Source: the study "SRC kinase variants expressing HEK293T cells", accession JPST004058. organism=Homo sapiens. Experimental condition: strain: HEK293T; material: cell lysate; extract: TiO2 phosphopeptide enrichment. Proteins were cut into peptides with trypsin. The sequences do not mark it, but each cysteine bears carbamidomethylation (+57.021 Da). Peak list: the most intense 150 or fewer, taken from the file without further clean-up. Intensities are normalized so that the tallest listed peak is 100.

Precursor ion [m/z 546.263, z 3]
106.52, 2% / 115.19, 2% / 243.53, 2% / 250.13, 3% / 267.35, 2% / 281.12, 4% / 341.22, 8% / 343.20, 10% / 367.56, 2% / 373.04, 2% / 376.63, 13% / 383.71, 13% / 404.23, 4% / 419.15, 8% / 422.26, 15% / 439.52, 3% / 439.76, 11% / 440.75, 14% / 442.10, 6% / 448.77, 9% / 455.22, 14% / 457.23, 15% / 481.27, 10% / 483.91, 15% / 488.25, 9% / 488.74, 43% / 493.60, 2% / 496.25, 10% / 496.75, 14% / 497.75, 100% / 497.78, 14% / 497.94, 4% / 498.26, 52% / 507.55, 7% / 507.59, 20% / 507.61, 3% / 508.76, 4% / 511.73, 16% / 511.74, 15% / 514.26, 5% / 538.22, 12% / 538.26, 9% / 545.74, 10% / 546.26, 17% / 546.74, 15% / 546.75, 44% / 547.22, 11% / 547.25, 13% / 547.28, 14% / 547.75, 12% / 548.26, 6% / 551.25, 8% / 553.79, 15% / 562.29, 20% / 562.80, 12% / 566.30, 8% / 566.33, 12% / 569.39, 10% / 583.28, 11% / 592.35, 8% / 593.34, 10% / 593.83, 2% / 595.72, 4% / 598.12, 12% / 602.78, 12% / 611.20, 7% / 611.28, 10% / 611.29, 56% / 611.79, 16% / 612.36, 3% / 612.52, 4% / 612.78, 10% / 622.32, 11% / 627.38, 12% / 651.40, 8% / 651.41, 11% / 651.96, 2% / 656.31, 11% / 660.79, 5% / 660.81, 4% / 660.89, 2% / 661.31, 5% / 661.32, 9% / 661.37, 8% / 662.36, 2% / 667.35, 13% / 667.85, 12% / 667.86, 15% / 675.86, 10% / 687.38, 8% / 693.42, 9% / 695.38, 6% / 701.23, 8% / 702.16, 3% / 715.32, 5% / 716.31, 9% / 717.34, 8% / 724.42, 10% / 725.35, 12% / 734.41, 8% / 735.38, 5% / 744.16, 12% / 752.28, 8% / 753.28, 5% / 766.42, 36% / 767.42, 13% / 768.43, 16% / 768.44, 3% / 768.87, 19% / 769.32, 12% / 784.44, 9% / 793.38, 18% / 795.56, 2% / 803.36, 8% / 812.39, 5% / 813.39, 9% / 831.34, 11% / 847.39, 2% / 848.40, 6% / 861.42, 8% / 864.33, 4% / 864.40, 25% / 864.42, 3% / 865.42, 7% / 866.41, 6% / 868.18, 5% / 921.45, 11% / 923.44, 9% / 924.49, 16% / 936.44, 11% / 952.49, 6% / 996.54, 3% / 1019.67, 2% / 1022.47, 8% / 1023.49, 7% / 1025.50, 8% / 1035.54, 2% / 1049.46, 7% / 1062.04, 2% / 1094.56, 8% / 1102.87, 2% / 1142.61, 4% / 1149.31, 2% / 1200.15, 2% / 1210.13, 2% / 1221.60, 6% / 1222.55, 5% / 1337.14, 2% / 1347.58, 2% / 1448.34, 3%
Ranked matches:
- TSQVGAASAPAKES(+79.97)PR, fairly high, 90%
Modified residues: phosphorylation on S14 | Chemical formula: C64H110N21O27P | Explained intensity: 17% | Backbone bonds with an ion: 4 of 15 | Source protein: Treacle protein (TCOF1, Q13428) | Location: 368-383 | Protein's organism: Homo sapiens | Observed mass: 1635.767 Da
Peak assignments: 383.71 (y7-H3PO4^2) | 455.22 (b5-H2O) | 511.73 (y9^2) | 538.26 (y10-H2O^2) | 546.26 (parent^3) | 562.29 (y12-H3PO4^2) | 611.29 (y12^2) | 611.79 (y12^2 isotope) | 660.81 (y13^2) | 661.31 (y13^2 isotope) | 675.86 (y14-H3PO4^2) | 766.42 (y7-H3PO4) | 864.40 (y7) | 924.49 (y9-H3PO4) | 1022.47 (y9) | 1347.58 (b14-H2O)